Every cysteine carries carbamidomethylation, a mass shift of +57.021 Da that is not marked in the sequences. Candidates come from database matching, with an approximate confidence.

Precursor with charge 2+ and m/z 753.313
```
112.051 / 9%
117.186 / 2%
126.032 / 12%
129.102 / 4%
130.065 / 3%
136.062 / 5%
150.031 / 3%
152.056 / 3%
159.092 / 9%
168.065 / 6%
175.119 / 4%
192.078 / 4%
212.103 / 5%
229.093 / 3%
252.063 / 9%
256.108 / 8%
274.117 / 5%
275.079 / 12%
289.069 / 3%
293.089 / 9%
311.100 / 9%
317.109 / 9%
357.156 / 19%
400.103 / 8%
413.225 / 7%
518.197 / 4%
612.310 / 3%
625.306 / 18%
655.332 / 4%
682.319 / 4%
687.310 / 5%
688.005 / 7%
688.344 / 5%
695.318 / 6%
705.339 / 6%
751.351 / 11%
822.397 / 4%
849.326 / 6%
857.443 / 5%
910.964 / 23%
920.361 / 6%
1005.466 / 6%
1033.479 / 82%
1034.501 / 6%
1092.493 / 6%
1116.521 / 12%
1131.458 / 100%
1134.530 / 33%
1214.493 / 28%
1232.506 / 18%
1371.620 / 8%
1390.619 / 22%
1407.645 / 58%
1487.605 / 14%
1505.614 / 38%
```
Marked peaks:
| m/z | ion |
|---|---|
| 175.119 | y1 |
| 413.225 | y3 |
| 625.306 | y5 |
| 849.326 | y7 |
| 920.361 | y8 |
| 1131.458 | y10 |
| 1232.506 | y11 |
| 274.117 | b2 |
| 751.351 | y7-H3PO4 |
| 1033.479 | y10-H3PO4 |
| 1134.530 | y11-H3PO4 |
| 1214.493 | y11-H2O |
| 256.108 | b2-H2O |
| 357.156 | b3-H2O |
| 1505.614 | precursor |
| 212.103 | internal-PN |
| 159.092 | W immonium |
Interpretation: WSTPNAGS(ph)PDHTR
Confidence: firm
Modified residues: phosphorylation on S8 | Calculated mass: 1504.6096 Da | Bonds covered: 7 of 12 | Species: Exaiptasia diaphana

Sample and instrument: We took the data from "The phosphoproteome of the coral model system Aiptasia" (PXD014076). This sample is of Exaiptasia diaphana origin. Recorded for this sample: material: whole anemones; extract: TiO2 phosphopeptide enrichment after high pH fractionation. Protein digestion was performed with trypsin. These are deconvoluted peaks, so an ion of higher charge, the precursor included, can appear at its 1+ m/z.